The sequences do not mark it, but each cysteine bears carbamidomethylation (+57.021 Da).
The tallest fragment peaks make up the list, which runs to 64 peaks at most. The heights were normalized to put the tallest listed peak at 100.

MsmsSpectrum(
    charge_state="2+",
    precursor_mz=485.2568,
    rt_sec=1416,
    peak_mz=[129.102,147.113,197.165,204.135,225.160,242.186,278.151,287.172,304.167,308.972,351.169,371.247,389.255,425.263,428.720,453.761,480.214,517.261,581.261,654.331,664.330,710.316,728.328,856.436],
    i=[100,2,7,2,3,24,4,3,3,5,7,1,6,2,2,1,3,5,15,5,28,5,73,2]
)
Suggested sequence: LKFTEM[Oxidation]GK
Reliability: high
Lower-ranked matches: n/a
Modifications: oxidation on M6 | Elemental formula: C43H72N10O13S | Precursor error: -1.1 ppm | Source protein: Volume-regulated anion channel subunit LRRC8B (LRRC8B, Q6P9F7) | Position in protein: 494-501 | Protein's organism: Homo sapiens
Fragment assignments: 129.102 is y1-H2O+, 147.113 is y1+, 204.135 is y2+, 225.160 is b2-NH3+, 242.186 is b2+, 287.172 is y3-CH4SO+, 351.169 is y3+, 371.247 is b3-H2O+, 389.255 is b3+, 428.720 is y7++, 480.214 is y4+, 517.261 is y5-CH4SO+, 581.261 is y5+, 664.330 is y6-CH4SO+, 710.316 is y6-H2O+, 728.328 is y6+, 856.436 is y7+

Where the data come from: The sample derives from Homo sapiens. The proteins had been digested by trypsin. Spectra were acquired by HCD fragmentation.